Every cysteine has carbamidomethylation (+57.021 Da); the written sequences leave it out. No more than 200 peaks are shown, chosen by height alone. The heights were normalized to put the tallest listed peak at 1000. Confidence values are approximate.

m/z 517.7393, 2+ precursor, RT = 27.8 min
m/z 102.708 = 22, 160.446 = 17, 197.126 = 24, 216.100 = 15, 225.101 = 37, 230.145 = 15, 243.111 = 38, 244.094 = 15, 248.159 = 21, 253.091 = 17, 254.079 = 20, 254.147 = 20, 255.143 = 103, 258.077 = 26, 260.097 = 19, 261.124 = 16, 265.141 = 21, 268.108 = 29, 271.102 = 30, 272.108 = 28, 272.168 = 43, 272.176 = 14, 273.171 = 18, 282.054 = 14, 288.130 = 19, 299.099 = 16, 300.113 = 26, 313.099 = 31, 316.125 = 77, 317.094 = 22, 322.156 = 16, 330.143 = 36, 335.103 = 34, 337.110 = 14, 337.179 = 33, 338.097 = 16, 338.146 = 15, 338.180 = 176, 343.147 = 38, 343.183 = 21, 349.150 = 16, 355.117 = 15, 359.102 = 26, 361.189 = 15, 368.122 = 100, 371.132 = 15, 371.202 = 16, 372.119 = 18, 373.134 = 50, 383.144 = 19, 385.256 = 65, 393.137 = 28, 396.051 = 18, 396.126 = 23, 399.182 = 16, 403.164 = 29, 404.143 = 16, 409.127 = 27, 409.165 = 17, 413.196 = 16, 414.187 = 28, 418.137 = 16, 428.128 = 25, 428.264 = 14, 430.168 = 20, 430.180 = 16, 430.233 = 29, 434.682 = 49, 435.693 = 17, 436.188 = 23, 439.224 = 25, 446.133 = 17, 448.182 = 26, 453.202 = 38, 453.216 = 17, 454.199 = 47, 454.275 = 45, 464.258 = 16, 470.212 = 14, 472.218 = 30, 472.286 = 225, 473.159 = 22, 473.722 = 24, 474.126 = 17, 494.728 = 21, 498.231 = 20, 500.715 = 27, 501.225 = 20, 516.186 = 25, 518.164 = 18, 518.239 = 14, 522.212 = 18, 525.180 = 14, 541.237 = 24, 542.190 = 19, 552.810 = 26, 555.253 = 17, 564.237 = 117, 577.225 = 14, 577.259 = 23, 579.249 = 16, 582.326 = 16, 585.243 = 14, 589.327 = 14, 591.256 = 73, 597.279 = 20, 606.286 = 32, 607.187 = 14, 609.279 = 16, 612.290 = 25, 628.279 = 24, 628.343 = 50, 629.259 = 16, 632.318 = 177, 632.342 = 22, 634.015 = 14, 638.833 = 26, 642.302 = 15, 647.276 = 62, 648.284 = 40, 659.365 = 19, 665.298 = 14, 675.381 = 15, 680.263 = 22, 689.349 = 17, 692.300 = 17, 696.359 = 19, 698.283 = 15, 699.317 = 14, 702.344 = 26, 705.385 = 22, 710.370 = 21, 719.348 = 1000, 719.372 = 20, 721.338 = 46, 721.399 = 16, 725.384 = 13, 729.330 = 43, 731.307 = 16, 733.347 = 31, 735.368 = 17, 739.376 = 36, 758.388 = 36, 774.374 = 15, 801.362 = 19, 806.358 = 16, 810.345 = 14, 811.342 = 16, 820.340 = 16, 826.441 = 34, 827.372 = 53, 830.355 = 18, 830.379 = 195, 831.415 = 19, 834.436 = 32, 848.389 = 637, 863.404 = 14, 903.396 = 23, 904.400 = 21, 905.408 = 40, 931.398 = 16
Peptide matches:
* WESCSIPR: very strong, 99%
Mods: only the fixed ones
Chemical formula: C44H67N13O14S
Calculated mass: 1033.4651 Da
Precursor error: -1.0 ppm
Cleavages seen: 6 of 7
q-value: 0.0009
Measured neutral mass: 1033.464 Da
Order not shown by the fragments: P7-R8
Matched peaks:
255.143 → y2-NH3+
272.168 → y2+
273.171 → y2+ iso1
288.130 → a2+
316.125 → b2+
335.103 → internal-SCS
385.256 → y3+
403.164 → b3+
448.182 → internal-SCSI
454.275 → y4-H2O+
472.286 → y4+
632.318 → y5+
719.348 → y6+
830.379 → y7-H2O+
848.389 → y7+

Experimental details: Digestion of the proteins employed trypsin. Data were collected on timsTOF Pro.